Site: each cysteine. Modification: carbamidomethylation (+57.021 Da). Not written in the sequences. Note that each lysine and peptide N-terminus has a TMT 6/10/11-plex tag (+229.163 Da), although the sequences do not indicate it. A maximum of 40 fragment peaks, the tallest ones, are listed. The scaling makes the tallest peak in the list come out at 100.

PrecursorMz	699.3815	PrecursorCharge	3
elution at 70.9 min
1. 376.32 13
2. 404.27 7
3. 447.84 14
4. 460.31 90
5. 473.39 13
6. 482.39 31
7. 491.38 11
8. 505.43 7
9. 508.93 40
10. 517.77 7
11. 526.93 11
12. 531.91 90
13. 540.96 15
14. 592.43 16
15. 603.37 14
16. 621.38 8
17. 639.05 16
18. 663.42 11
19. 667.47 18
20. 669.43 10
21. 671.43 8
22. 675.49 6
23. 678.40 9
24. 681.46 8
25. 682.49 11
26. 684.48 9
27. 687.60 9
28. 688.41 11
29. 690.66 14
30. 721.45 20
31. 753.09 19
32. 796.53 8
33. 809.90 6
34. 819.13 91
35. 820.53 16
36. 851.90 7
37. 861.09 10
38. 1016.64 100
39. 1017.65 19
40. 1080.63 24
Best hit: DDPHLSSVPVVESEK (confidence 0.99)
Modifications: only the fixed ones
Chemical formula: C86[13C]8H152N20[15N]2O31
Calculated monoisotopic mass: 2095.1203 Da
Mass error: +1.1 ppm
Intensity explained: 80%
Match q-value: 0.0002
Peak annotations: y7 (1016.64), y13 2+ (819.13), b2 (460.31), b8-H2O 2+ (531.91), y7 2+ (508.93), b7-H2O 2+ (482.39), b8 (1080.63), y4 (721.45), y7 13C (1017.65), b12 2+ (753.09), y5 (820.53), b10 2+ (639.05), y3 (592.43), b8 2+ (540.96), b6 2+ (447.84), y1 (376.32), b7 2+ (491.38), b11 2+ (688.41), b14 2+ (861.09), b13 2+ (796.53), y2 (505.43), b14-H2O 2+ (851.90), b5 2+ (404.27), y13-H2O 2+ (809.90)

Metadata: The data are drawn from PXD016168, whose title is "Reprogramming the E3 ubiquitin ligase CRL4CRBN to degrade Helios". This one is from Homo sapiens. Sample details: run type: fraction series; strain: Jurkat; material: cells; health: T-cell acute lymphoblastic leukemia cell line; time: 4 hours; tmt channels: vehicle (DMSO) x3, ALV1 1 µM, ALV2 1 µM; fraction: 22. Enzyme used for proteolysis: trypsin. Mass spectrometer Orbitrap Fusion Lumos, fragmentation CID. Low-resolution MS/MS; allow 0.5 m/z on fragment masses.